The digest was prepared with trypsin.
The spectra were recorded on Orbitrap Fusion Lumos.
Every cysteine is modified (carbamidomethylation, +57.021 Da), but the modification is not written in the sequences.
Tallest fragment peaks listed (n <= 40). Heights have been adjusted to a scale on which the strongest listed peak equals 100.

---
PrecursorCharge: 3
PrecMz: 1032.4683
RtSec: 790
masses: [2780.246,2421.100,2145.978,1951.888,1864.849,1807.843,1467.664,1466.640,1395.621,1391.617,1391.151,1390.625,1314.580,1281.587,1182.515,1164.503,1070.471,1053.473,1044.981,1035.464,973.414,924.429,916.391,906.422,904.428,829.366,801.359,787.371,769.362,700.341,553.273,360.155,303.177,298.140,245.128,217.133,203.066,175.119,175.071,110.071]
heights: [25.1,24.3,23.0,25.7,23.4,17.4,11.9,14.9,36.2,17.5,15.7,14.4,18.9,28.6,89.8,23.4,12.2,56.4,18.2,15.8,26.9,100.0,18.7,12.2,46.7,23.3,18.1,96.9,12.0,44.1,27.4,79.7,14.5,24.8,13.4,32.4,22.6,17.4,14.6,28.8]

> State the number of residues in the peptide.
28 residues in total.

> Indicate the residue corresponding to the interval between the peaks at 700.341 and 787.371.
The gap comes to 87.030. The residue that fits is serine (S), residue mass 87.032.

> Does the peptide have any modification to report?
No modification to report.

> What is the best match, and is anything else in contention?
1. DSLPFDFQGHSGPPFANVEEHSFSYGAR (prob. 99%)

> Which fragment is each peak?
110.071  imm H
175.071  a2
175.119  y1
203.066  b2
217.133  internal-PF-CO
245.128  internal-PF
298.140  b3-H2O
303.177  y3
360.155  internal-PFD
553.273  y5
700.341  y6
769.362  y7-H2O
787.371  y7
904.428  y16++
906.422  y8-H2O
924.429  y8
1035.464  y9-H2O
1044.981  y19++
1053.473  y9
1164.503  y10-H2O
1182.515  y10
1281.587  y11
1390.625  y25++
1395.621  y12
1807.843  y16
1864.849  y17
1951.888  y18
2145.978  y20
2421.100  y22
2780.246  y25

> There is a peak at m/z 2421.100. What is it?
m/z 2421.100 represents y22, namely the last 22 residues (FQGHSGPPFANVEEHSFSYGAR), charge 1+.

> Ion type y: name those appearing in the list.
y1, y3, y5, y6, y7, y8, y9, y10, y11, y12, y16, y17, y18, y19, y20, y22 and y25.

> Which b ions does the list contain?
b2.

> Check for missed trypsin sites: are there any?
Zero missed sites.